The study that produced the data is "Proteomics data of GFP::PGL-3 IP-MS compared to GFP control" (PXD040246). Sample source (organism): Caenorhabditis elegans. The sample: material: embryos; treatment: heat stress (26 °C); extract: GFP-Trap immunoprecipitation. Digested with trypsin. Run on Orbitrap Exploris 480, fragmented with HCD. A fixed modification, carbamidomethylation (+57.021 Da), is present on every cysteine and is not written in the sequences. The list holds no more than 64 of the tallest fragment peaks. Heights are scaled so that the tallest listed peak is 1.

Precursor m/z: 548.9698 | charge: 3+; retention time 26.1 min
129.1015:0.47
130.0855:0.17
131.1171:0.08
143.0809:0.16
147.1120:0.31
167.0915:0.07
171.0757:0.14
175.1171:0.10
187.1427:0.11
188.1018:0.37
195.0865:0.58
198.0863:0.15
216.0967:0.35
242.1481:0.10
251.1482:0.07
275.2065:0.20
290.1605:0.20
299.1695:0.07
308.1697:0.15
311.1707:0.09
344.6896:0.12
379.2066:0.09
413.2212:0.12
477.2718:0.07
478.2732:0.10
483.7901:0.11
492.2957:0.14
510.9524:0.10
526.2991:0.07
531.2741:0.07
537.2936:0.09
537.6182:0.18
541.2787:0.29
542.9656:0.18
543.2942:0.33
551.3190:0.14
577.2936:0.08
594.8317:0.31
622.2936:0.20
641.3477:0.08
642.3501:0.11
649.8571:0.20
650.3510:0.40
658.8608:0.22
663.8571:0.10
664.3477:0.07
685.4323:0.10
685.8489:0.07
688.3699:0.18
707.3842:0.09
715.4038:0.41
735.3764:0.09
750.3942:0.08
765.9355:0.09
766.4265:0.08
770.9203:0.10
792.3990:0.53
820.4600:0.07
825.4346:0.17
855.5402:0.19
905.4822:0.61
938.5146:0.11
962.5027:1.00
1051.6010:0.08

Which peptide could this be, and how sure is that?
NTIQHLIHHFEKK
Estimated probability: 99%

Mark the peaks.
y1-H2O = 129.1015, y11²⁺ = 715.4038, y10-NH3²⁺ = 650.3510, a2 = 188.1018, b2 = 216.0967, p-NH3³⁺ = 543.2942, y9²⁺ = 594.8317, y1 = 147.1120, y10²⁺ = 658.8608, y2 = 275.2065, y10-H2O²⁺ = 649.8571, y5 = 688.3699, p-H2O³⁺ = 542.9656, y6 = 825.4346, y1-NH3 = 130.0855, b2-H2O = 198.0863, y4 = 551.3190, y6²⁺ = 413.2212, y5²⁺ = 344.6896, y7 = 938.5146, int(IQ) = 242.1481, y12³⁺ = 510.9524, int(IQH) = 379.2066, y12²⁺ = 765.9355, b3-H2O = 311.1707, b6 = 707.3842, y8 = 1051.6010, y11³⁺ = 477.2718, b7 = 820.4600, int(HL) = 251.1482, b11²⁺ = 685.8489, y8²⁺ = 526.2991